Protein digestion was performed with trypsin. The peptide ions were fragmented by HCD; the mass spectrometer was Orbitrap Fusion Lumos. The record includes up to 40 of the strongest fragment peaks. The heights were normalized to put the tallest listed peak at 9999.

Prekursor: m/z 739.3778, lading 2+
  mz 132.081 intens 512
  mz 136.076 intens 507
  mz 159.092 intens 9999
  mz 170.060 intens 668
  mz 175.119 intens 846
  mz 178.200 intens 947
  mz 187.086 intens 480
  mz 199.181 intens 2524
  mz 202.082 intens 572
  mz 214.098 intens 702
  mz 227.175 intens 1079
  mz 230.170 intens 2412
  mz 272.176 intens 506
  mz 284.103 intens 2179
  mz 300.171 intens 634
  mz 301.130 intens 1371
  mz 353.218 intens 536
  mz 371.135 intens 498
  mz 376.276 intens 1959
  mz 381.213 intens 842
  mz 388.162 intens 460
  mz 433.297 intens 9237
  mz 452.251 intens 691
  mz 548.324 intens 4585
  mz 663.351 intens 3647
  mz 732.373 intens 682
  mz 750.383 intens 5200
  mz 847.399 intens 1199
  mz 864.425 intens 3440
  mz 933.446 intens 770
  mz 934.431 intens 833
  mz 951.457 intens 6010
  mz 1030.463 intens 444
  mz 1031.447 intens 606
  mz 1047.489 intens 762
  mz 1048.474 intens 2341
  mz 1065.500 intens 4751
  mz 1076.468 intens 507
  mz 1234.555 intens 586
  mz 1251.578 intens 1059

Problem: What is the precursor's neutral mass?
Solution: That works out to 1476.741 Da: (m/z − 1.00728) × 2.

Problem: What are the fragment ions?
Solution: 376.276 (y1) | 433.297 (y2) | 548.324 (y3) | 663.351 (y4) | 750.383 (y5) | 864.425 (y6) | 951.457 (y7) | 1065.500 (y8) | 1251.578 (y9) | 227.175 (b2) | 732.373 (y5-H2O) | 847.399 (y6-NH3) | 933.446 (y7-H2O) | 934.431 (y7-NH3) | 1047.489 (y8-H2O) | 1048.474 (y8-NH3) | 1234.555 (y9-NH3) | 199.181 (a2) | 202.082 (internal NS) | 272.176 (internal LW-CO) | 300.171 (internal LW) | 301.130 (internal WN) | 388.162 (internal WNS) | 159.092 (Imm-W) | 230.170 (tag ion)

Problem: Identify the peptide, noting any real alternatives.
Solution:
1) LLWNSNSDDGK(+229.16) (very high, 99%)

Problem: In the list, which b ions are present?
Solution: b2.

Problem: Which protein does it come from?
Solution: Ribosome-releasing factor 2, mitochondrial (Gfm2, Q8R2Q4), residues 244 to 254.

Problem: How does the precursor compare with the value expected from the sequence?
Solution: Calculation gives m/z 739.3779, hence an error of -0.1 ppm.

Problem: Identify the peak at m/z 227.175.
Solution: The ion at m/z 227.175 is b2, corresponding to the first 2 residues (LL), charge 1+.